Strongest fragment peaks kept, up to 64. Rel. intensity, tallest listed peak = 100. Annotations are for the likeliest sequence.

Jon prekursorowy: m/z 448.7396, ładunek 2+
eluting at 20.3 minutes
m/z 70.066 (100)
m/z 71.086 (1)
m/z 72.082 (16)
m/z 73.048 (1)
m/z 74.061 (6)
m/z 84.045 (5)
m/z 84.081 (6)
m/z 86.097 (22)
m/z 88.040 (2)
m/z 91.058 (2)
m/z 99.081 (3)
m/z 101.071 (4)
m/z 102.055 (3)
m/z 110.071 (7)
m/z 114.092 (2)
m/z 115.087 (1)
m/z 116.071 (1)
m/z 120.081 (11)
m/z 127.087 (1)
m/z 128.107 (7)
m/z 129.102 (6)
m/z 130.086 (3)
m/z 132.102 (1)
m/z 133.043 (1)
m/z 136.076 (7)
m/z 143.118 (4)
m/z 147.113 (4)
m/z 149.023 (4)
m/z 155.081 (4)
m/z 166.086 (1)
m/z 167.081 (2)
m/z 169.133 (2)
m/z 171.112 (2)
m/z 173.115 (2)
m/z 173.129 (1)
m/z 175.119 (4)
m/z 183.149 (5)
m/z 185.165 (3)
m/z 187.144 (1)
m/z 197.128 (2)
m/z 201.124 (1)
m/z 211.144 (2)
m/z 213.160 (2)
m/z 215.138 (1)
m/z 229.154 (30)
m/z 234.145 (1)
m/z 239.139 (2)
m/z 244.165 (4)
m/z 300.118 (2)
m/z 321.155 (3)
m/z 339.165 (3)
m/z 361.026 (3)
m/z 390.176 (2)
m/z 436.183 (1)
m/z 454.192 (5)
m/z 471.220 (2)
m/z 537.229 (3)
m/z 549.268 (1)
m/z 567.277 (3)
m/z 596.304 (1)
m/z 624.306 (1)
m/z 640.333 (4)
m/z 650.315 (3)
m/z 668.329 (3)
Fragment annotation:
132.102 → y1 +I
229.154 → y2 +P
211.144 → b2 +LP
567.277 → b6
668.329 → b7 +T
114.092 → y1-H2O
549.268 → b6-H2O
650.315 → b7-H2O
183.149 → a2
640.333 → a7
127.087 → int(PG-CO)
155.081 → int(PG)
300.118 → int(PSD)
339.165 → int(PGPS)
454.192 → int(PGPSD)
70.066 → Imm-P
74.061 → Imm-T
86.097 → Imm-L/I
88.040 → Imm-D
First choice: LPGPSDTPI, strong, 95%
Modified residues: none | Formula: C40H65N9O14 | Calculated monoisotopic mass: 895.4651 Da | Matched intensity: 57% | Backbone bonds with an ion: 4 of 8 | Specificity: one end was not made by the enzyme

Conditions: The sample comes from Homo sapiens. The proteins were cleaved with trypsin. Fragmentation: HCD; instrument: Q Exactive.